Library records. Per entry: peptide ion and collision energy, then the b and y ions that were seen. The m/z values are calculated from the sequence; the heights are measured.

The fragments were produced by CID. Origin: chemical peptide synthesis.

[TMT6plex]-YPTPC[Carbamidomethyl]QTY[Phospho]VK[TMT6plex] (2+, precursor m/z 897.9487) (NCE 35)
• 376.276|52% <y1>
• 393.234|97% <b1>
• 474.244|11% <y5²⁺>
• 475.344|17% <y2>
• 490.286|13% <b2>
• 554.259|2% <y6²⁺>
• 591.334|58% <b3>
• 602.785|55% <y7²⁺>
• 653.309|23% <y8²⁺>
• 688.387|4% <b4>
• 701.836|40% <y9²⁺>
• 718.374|12% <y3>
• 819.422|46% <y4>
• 947.480|4% <y5>
• 976.476|10% <b6>
• 1077.524|5% <b7>
• 1107.511|11% <y6>
• 1204.563|87% <y7>
• 1305.611|22% <y8>
• 1320.553|5% <b8>
• 1402.664|100% <y9>
• 1419.622|19% <b9>

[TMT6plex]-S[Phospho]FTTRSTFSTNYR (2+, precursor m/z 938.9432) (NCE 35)
• 338.182|11% <y2>
• 394.190|1% <y6²⁺>
• 397.169|16% <b1>
• 444.714|5% <y7²⁺>
• 452.225|16% <y3>
• 488.230|2% <y8²⁺>
• 495.236|4% <b6²⁺>
• 544.237|8% <b2>
• 553.273|29% <y4>
• 566.281|4% <y9²⁺>
• 616.805|3% <y10²⁺>
• 619.294|4% <b8²⁺>
• 640.305|41% <y5>
• 645.285|6% <b3>
• 662.810|3% <b9²⁺>
• 667.328|17% <y11²⁺>
• 713.334|1% <b10²⁺>
• 740.863|100% <y12²⁺>
• 746.332|1% <b4>
• 770.356|2% <b11²⁺>
• 787.373|52% <y6>
• 851.887|32% <b12²⁺>
• 888.421|48% <y7>
• 902.433|30% <b5>
• 975.453|51% <y8>
• 989.465|4% <b6>
• 1090.513|3% <b7>
• 1131.554|30% <y9>
• 1232.602|32% <y10>
• 1237.582|9% <b8>
• 1324.614|5% <b9>
• 1333.650|16% <y11>
• 1425.661|1% <b10>
• 1480.718|28% <y12>
• 1539.704|10% <b11>
• 1702.768|21% <b12>

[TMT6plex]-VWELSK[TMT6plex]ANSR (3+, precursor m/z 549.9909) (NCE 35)
• 175.119|11% <y1>
• 188.601|4% <y3²⁺>
• 262.151|4% <y2>
• 329.239|34% <b1>
• 376.194|6% <y3>
• 402.748|4% <y5²⁺>
• 446.264|11% <y6²⁺>
• 447.231|11% <y4>
• 502.806|87% <y7²⁺>
• 515.318|19% <b2>
• 567.327|19% <y8²⁺>
• 601.371|53% <b6²⁺>
• 636.889|28% <b7²⁺>
• 644.361|72% <b3>
• 660.367|85% <y9²⁺>
• 693.911|36% <b8²⁺>
• 737.427|100% <b9²⁺>
• 757.445|17% <b4>
• 804.489|2% <y5>
• 844.477|4% <b5>
• 891.521|4% <y6>
• 1004.605|4% <y7>
• 1133.648|2% <y8>
• 1319.727|4% <y9>

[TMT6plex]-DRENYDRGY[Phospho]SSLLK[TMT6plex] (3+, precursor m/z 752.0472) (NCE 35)
• 245.184|1% <y2²⁺>
• 301.726|8% <y3²⁺>
• 315.674|3% <b3²⁺>
• 345.197|18% <b1>
• 376.276|46% <y1>
• 454.227|4% <b5²⁺>
• 489.360|16% <y2>
• 501.298|12% <b2>
• 510.272|3% <y6²⁺>
• 511.741|18% <b6²⁺>
• 538.783|1% <y7²⁺>
• 589.791|15% <b7²⁺>
• 602.444|13% <y3>
• 616.834|46% <y8²⁺>
• 618.302|7% <b8²⁺>
• 630.341|7% <b3>
• 674.347|15% <y9²⁺>
• 689.476|22% <y4>
• 739.817|3% <b9²⁺>
• 744.384|100% <b4>
• 755.879|2% <y10²⁺>
• 776.508|12% <y5>
• 812.900|21% <y11²⁺>
• 826.849|9% <b11²⁺>
• 877.422|5% <y12²⁺>
• 907.447|22% <b5>
• 939.933|12% <b13²⁺>
• 955.472|13% <y13²⁺>
• 1019.538|3% <y6>
• 1022.474|33% <b6>
• 1076.559|7% <y7>
• 1232.660|7% <y8>
• 1235.597|2% <b8>
• 1347.687|22% <y9>

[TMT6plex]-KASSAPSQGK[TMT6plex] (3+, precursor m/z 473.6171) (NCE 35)
• 215.155|1% <b2²⁺>
• 281.182|3% <y3²⁺>
• 302.187|1% <b4²⁺>
• 324.698|1% <y4²⁺>
• 337.705|8% <b5²⁺>
• 373.224|100% <y5²⁺>
• 376.276|7% <y1>
• 386.232|5% <b6²⁺>
• 408.742|6% <y6²⁺>
• 429.302|8% <b2>
• 433.297|27% <y2>
• 452.258|12% <y7²⁺>
• 493.777|24% <b8²⁺>
• 516.334|3% <b3>
• 522.288|6% <b9²⁺>
• 531.293|11% <y9²⁺>
• 561.356|9% <y3>
• 603.366|4% <b4>
• 648.388|5% <y4>
• 674.403|46% <b5>
• 745.441|8% <y5>
• 858.488|1% <b7>

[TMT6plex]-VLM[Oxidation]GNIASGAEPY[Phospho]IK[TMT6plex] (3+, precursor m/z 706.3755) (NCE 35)
• 329.239|2% <b1>
• 376.276|15% <y1>
• 415.225|100% <y4²⁺>
• 442.323|2% <b2>
• 479.746|10% <y5²⁺>
• 489.360|8% <y2>
• 515.265|3% <y6²⁺>
• 543.775|4% <y7²⁺>
• 587.291|7% <y8²⁺>
• 589.358|2% <b3>
• 622.810|2% <y9²⁺>
• 646.380|3% <b4>
• 679.352|6% <y10²⁺>
• 732.389|5% <y3>
• 760.422|3% <b5>
• 764.884|1% <y12²⁺>
• 829.442|64% <y4>
• 873.507|10% <b6>
• 944.544|14% <b7>
• 958.485|1% <y5>
• 1031.576|6% <b8>
• 1088.597|3% <b9>
• 1159.634|9% <b10>
• 1173.575|1% <y8>
• 1288.677|31% <b11>

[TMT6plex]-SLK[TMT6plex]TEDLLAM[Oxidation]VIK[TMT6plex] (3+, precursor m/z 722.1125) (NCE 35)
• 317.202|3% <b1>
• 376.276|54% <y1>
• 394.276|3% <b3²⁺>
• 444.800|6% <b4²⁺>
• 489.360|100% <y2>
• 509.321|6% <b5²⁺>
• 588.428|51% <y3>
• 715.437|20% <b9²⁺>
• 735.464|29% <y4>
• 787.544|3% <b3>
• 788.955|71% <b10²⁺>
• 806.501|71% <y5>
• 838.489|69% <b11²⁺>
• 868.026|3% <y11²⁺>
• 895.031|46% <b12²⁺>
• 919.585|11% <y6>
• 924.568|6% <y12²⁺>
• 1032.669|34% <y7>
• 1132.661|6% <b6>
• 1147.696|6% <y8>
• 1245.745|6% <b7>
• 1358.830|6% <b8>
• 1429.867|6% <b9>

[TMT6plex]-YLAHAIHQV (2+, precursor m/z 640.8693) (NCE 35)
• 246.145|2% <y2>
• 248.648|3% <y4²⁺>
• 357.710|2% <b4²⁺>
• 383.204|19% <y3>
• 393.234|10% <b1>
• 449.771|7% <b6²⁺>
• 496.288|5% <y4>
• 506.318|4% <b2>
• 518.300|44% <b7²⁺>
• 567.325|5% <y5>
• 577.355|5% <b3>
• 582.330|100% <b8²⁺>
• 704.384|3% <y6>
• 714.414|9% <b4>
• 775.421|1% <y7>
• 785.451|18% <b5>
• 888.505|2% <y8>
• 898.535|46% <b6>
• 1035.594|8% <b7>